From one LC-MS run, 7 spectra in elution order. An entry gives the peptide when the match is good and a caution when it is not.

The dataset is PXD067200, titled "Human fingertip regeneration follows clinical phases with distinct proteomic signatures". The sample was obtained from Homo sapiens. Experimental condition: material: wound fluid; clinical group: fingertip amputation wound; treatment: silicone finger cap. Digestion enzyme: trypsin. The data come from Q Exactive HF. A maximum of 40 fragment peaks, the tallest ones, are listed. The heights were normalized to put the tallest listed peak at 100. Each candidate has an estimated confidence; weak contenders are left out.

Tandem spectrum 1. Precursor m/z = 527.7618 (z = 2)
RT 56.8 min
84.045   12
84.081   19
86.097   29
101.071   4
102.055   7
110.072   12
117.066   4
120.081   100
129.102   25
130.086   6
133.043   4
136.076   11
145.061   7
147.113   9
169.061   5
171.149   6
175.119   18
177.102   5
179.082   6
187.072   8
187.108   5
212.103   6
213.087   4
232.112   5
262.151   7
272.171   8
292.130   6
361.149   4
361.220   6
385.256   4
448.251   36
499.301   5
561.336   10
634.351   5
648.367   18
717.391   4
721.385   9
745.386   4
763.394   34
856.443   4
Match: SGFS[Formyl]SISVSR [0.85]
Fragment assignments: immonium F (120.081), y4 (448.251), y7 (763.394), immonium L/I (86.097), y6 (648.367), y1 (175.119), y5 (561.336), y2 (262.151), b2 (145.061), b3 (292.130), y3 (361.220), int(SV) (187.108), a2 (117.066), y7-H2O (745.386)

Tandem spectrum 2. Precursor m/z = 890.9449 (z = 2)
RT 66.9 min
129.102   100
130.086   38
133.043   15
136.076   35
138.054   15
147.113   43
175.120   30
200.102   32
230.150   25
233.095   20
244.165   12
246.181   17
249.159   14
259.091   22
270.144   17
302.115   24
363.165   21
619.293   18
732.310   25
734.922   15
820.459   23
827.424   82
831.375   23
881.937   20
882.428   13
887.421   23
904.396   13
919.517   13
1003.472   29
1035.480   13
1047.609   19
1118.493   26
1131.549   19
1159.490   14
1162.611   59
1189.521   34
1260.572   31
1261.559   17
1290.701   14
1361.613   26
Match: EEMTKN[Deamidated]QVSLTC[Carbamidomethyl]LVK [0.75]; alternatively EEMTKNQ[Deamidated]VSLTC[Carbamidomethyl]LVK [0.20]
Fragment assignments for the first candidate: y1-H2O (129.102), y10 (1162.611), y1 (147.113), y1-NH3 (130.086), y7 (820.459), b2 (259.091), prec-H2O++ (881.937), y2 (246.181), immonium C(cam) (133.043), y11 (1290.701), prec-NH3++ (882.428), y8 (919.517)

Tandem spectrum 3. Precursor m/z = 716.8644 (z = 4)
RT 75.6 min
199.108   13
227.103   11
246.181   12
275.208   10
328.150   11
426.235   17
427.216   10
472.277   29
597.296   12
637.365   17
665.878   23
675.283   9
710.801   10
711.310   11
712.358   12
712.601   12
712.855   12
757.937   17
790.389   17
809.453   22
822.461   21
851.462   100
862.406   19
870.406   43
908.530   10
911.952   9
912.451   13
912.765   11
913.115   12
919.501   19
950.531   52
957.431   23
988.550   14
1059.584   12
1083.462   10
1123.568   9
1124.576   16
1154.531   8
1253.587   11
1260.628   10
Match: no confident match

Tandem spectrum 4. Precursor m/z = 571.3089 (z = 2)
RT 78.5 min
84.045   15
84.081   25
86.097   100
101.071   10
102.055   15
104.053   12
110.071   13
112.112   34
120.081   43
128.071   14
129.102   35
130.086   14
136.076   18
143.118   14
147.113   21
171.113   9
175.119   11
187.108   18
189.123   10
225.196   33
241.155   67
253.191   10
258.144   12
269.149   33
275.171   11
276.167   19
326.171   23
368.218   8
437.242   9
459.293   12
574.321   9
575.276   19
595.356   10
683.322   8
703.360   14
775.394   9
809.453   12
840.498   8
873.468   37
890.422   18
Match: [Delta:H(2)C(2)]-LEGLEDALQK [0.80]
Fragment assignments: immonium L/I (86.097), a2 (241.155), y8 (873.468), y1-H2O (129.102), a1 (112.112), b2 (269.149), immonium K-NH3 (84.081), b3 (326.171), y1 (147.113), immonium E-H2O (84.045), immonium E (102.055), y1-NH3 (130.086), int(GL-CO) (143.118), y6 (703.360), y2-NH3 (258.144), y4 (459.293), y2 (275.171), immonium Q (101.071), int(GL) (171.113), y5 (574.321), y8++ (437.242), b6 (683.322)

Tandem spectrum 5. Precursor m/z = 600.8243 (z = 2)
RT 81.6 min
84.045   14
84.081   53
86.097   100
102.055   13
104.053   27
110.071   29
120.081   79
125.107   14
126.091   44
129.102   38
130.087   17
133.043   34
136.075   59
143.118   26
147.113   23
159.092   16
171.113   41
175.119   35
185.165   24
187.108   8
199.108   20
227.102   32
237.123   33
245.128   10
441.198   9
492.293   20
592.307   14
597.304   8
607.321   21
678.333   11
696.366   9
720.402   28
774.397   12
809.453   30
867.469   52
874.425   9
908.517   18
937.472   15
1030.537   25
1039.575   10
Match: [Acetyl]-KYFIDFVAR [0.45]; alternatively K[Acetyl]YFIDFVAR [0.40]
Fragment assignments for the first candidate: immonium L/I (86.097), immonium F (120.081), immonium Y (136.075), immonium K-NH3 (84.081), y7 (867.469), b1 (171.113), y1 (175.119), y6 (720.402), a1 (143.118), y8 (1030.537), y5 (607.321), y4 (492.293), b7-H2O (937.472), prec-NH3++ (592.307)

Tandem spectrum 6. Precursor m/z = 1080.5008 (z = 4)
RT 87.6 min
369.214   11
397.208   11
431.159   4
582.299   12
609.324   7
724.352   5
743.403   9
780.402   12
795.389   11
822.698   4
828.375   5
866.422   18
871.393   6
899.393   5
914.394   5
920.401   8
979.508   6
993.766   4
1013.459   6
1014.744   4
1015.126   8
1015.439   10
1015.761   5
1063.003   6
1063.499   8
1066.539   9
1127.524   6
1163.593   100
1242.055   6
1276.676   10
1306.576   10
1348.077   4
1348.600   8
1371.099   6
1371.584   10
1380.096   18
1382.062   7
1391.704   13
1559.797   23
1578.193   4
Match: EC[Carbamidomethyl]C[Carbamidomethyl]EK[Trimethyl]PLLEKSHC[Carbamidomethyl]IAEVENDEM[Oxidation]PADLPSLAADFVESK [0.15]; alternatively EC[Carbamidomethyl]C[Carbamidomethyl]EKPLLEK[Trimethyl]SHC[Carbamidomethyl]IAEVENDEM[Oxidation]PADLPSLAADFVESK [0.15]
Fragment assignments for the first candidate: y11 (1163.593), y15 (1559.797), y8 (866.422), y13 (1391.704), y11++ (582.299), y15++ (780.402), int(PADL) (397.208), int(PSLA) (369.214), y7 (795.389), b22-H2O++ (1371.584), y12 (1276.676), y10 (1066.539), b17++ (1063.499), y5 (609.324), y9 (979.508), y6 (724.352), int(M[Oxidation]PAD) (431.159)

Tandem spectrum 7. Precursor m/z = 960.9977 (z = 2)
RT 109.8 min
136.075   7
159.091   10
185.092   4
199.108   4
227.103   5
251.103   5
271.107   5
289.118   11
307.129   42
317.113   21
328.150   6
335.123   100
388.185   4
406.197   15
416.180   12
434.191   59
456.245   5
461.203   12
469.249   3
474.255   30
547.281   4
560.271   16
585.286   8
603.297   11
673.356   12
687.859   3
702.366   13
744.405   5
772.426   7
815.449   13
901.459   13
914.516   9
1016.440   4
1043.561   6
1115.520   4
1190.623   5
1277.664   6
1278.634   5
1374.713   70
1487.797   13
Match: [Acetyl]-EYVLPSFEVIVEPTEK [0.80]
Fragment assignments: b2 (335.123), y12 (1374.713), b3 (434.191), a2 (307.129), y4 (474.255), b2-H2O (317.113), int(PSFEV) (560.271), a3 (406.197), y6 (702.366), y13 (1487.797), y7 (815.449), int(PSFEVI) (673.356), int(PSFE) (461.203), b3-H2O (416.180), y5 (603.297), y8 (914.516), y5-H2O (585.286), immonium Y (136.075), int(EPT) (328.150), y11 (1277.664), y9 (1043.561), int(EP) (227.103), y13++ (744.405), y4-H2O (456.245), y10 (1190.623), int(PT) (199.108), int(PS) (185.092), y12++ (687.859)